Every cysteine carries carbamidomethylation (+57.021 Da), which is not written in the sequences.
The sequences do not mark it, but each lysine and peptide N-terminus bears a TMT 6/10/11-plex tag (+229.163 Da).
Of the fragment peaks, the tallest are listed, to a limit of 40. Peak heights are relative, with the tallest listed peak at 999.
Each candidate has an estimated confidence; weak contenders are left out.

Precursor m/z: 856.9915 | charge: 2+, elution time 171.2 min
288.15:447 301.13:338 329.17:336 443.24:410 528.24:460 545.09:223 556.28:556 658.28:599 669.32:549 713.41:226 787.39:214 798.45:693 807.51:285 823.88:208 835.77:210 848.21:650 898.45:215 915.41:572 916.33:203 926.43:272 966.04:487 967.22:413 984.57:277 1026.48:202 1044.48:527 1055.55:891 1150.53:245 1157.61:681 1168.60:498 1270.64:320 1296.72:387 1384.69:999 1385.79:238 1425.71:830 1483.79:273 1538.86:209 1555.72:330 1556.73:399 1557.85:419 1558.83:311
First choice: VNLLEQELQELR
Confidence: 99%
Runners-up: none found
Chemical formula: C72[13C]4H130N19[15N]O24; Calculated monoisotopic mass: 1711.9671 Da; Error: +0.8 ppm; Matched intensity: 77%; Bonds covered: 11 of 11; Protein: Leucine zipper putative tumor suppressor 1 (LZTS1, Q9Y250); Neutral mass: 1711.968 Da; Residues the ladder does not order: none
Marked peaks: 1384.69 y11, 1055.55 b7, 1425.71 b10, 798.45 b5, 1157.61 y9, 848.21 parent-H2O²⁺, 658.28 y5, 915.41 y7, 556.28 b3, 669.32 b4, 1044.48 y8, 1168.60 b8, 528.24 a3, 288.15 y2, 443.24 b2, 1296.72 b9, 301.13 a1, 329.17 b1, 1270.64 y10, 926.43 b6, 1150.53 b8-H2O, 1385.79 y11+i, 545.09 y4, 898.45 y7-NH3 or a6, 787.39 y6, 1538.86 b11, 916.33 y7+i, 1026.48 y8-H2O

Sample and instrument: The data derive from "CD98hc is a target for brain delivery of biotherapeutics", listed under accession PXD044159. Species: Homo sapiens. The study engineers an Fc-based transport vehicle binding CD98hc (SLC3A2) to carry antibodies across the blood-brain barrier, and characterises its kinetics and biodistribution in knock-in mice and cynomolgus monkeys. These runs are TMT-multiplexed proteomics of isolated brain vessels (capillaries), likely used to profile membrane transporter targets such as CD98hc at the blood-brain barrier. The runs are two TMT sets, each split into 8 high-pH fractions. The peptides come from proteins digested with trypsin. Fragmentation by CID; spectra measured on Orbitrap Fusion. Expect fragment mass errors of up to 0.5 m/z.